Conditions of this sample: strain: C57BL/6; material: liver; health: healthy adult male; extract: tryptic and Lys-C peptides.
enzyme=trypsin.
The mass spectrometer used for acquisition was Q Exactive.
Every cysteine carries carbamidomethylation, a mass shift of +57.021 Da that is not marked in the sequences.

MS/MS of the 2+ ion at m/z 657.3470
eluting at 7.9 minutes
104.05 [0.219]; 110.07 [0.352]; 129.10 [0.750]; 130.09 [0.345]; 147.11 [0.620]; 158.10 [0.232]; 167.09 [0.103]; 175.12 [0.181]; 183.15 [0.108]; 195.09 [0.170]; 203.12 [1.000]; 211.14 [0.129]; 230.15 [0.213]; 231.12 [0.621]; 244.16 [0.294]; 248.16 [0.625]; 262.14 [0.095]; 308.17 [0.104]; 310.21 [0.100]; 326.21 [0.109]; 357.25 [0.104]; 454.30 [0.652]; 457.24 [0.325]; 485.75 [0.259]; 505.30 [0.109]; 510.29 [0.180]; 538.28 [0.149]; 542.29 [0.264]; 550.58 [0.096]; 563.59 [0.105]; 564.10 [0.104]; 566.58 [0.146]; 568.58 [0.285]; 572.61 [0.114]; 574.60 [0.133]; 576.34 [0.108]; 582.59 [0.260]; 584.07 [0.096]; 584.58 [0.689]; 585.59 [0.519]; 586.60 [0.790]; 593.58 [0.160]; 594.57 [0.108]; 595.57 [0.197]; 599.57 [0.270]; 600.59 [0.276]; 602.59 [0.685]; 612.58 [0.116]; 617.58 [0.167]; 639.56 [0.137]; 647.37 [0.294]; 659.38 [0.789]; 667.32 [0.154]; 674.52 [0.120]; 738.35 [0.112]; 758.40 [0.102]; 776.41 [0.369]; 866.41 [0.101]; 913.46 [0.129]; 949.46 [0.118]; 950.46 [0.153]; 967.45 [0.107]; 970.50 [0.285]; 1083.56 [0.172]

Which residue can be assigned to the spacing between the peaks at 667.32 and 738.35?
Difference 71.03, in line with alanine (A) (residue mass 71.04).

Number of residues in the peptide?
It contains 13 residues.

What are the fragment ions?
y1 at 147.11 | y2 at 248.16 | y5 at 505.30 | y6 at 576.34 | y7 at 647.37 | y8 at 776.41 | y9 at 913.46 | y9²⁺ at 457.24 | y10 at 970.50 | y10²⁺ at 485.75 | y11 at 1083.56 | y11²⁺ at 542.29 | b2 at 231.12 | b5 at 538.28 | b6 at 667.32 | b7 at 738.35 | b9 at 866.41 | b10 at 967.45 | y1-H2O at 129.10 | y1-NH3 at 130.09 | y2-H2O at 230.15 | y8-H2O at 758.40 | b10-H2O at 949.46 | a2 at 203.12 | a5 at 510.29 | int(GH-CO) at 167.09 | int(GH) at 195.09 | int(LGH) at 308.17 | immonium M at 104.05 | immonium H at 110.07

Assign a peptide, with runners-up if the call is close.
MVLGHEAAGTVTK
Confidence: 99%

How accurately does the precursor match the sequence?
theoretical_mz=657.3477; error=-1.1 ppm.

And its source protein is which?
Sorbitol dehydrogenase (Sord, Q64442), residues 66 to 78.